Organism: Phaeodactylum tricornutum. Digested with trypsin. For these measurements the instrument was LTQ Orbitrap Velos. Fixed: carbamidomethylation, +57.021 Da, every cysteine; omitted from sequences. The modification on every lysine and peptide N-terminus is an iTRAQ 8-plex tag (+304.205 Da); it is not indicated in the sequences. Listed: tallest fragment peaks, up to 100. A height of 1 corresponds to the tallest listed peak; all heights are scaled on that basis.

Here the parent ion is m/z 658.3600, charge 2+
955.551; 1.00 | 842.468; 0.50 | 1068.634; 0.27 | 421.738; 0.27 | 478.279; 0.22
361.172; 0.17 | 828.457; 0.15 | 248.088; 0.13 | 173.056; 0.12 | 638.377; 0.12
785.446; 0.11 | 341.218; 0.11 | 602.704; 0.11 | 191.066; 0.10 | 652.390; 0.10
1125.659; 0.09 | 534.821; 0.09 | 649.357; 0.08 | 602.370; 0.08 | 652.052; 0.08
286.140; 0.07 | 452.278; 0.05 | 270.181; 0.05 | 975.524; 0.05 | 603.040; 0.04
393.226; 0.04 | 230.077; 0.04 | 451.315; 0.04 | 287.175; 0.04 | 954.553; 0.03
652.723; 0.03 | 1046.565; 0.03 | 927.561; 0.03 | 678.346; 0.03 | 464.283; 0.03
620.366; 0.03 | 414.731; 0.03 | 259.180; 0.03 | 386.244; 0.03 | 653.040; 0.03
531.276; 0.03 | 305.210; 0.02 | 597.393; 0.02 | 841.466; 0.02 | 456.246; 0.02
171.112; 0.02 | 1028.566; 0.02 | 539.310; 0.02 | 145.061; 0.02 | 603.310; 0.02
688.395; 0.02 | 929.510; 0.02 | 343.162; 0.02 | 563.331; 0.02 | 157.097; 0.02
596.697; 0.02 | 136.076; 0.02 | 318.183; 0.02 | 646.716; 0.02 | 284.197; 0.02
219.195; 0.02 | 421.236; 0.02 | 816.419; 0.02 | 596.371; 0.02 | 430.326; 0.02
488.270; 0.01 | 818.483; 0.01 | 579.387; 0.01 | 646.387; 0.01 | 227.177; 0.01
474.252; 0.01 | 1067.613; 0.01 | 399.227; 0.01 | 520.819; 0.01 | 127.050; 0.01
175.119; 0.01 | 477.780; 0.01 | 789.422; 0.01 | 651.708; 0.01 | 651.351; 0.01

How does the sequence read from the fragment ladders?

From precursor m/z 658.3600 and charge 2+, the neutral mass comes to 1314.705 Da.

y series (read from the C-terminus; start 19.018, water plus a proton):
y2 191.066: +172.048 = possibly D + G (order not shown)
y3 248.088: +57.022 = G
y4 361.172: +113.084 = L/I
y5 474.252: +113.080 = L/I
y6 531.276: +57.024 = G
y7 678.346: +147.070 = F
From the final y ion to the whole peptide (MH+): 637.37 = possibly F + W, after taking off the terminal +304.21 (order not shown)

b series, N-terminal residue first, counted from a proton (1.007):
b1 452.278: +451.271 = F with the terminal +304.21
b2 539.310: +87.032 = S
b3 638.377: +99.067 = V
b4 785.446: +147.069 = F
b5 842.468: +57.022 = G
b6 955.551: +113.083 = L/I
b7 1068.634: +113.083 = L/I
b8 1125.659: +57.025 = G
From the end of the b ladder to the whole peptide (MH+, less water): 172.04 = possibly D + G (order not shown)

From these steps alone: FSVFGLLG<gap 172.048>. Read L as L or I.

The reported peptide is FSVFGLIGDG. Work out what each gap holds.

- DG: calculated 172.048, observed 172.048
The whole peptide comes to 1314.713 Da, against 1314.705 measured.

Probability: 0.99
Assigned peaks:
ion	m/z
y2	191.066
y3	248.088
y4	361.172
y5	474.252
y6	531.276
y7	678.346
b1	452.278
b2	539.310
b3	638.377
b4	785.446
b5	842.468
b6	955.551
b7	1068.634
b8	1125.659
y2-H2O	173.056
y3-H2O	230.077
y4-H2O	343.162
y5-H2O	456.246
b3-H2O	620.366
a6	927.561
prec-H2O++	649.357
internal GL	171.112
internal GLI	284.197
internal IGD	286.140
internal GLIG	341.218
cleaved tag	305.210